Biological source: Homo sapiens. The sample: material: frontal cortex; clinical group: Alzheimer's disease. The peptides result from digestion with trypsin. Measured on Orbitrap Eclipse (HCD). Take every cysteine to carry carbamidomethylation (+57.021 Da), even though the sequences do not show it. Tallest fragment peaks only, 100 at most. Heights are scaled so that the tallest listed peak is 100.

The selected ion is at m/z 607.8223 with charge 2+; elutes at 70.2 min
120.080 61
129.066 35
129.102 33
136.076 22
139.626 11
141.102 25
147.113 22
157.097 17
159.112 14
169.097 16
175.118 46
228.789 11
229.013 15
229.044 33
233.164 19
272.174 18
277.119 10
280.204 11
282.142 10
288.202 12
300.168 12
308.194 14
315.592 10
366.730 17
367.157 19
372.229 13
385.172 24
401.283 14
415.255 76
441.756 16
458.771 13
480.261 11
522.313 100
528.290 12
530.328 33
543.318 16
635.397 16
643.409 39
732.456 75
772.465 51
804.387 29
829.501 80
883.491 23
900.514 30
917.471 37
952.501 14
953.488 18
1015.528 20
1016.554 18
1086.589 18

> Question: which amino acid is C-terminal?
The residue is arginine (R).

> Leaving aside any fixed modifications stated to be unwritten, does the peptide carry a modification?
No, nothing to report.

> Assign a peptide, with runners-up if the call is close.
GAADQELELLR
Chance of being right: 99%
Other contenders: -

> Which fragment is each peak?
b2 (129.066), y1 (175.118), y2 (288.202), y3 (401.283), y7-H2O++ (441.756), y4 (530.328), y5 (643.409), y6 (772.465), y7-NH3 (883.491), y7 (900.514), y8 (1015.528), y9 (1086.589)